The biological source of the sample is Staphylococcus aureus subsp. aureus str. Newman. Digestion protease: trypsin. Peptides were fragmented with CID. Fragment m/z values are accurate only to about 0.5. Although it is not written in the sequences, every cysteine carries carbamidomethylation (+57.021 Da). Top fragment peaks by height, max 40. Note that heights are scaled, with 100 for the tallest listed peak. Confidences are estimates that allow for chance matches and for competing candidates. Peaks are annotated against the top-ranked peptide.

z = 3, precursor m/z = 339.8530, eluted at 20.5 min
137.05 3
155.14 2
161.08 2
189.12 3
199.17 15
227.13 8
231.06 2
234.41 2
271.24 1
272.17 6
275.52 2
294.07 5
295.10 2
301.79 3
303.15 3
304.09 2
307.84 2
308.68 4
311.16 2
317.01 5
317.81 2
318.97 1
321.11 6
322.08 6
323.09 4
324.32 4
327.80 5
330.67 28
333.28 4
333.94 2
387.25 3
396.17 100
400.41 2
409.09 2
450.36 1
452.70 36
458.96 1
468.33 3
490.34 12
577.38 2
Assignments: {"468.33": "y4", "303.15": "y5++", "396.17": "y7++", "452.70": "y8++", "227.13": "b2", "324.32": "b6++", "199.17": "a2"}
Match: IIGEHPK(+8.01)ES
Estimated probability: 98%
Mods: a heavy SILAC label on K7 | Monoisotopic mass: 1016.5382 Da | Error: -1.0 ppm | Cleavages seen: 5 of 8 | Measured neutral mass: 1016.537 Da | Order not shown by the fragments: G3-E4, K7-S9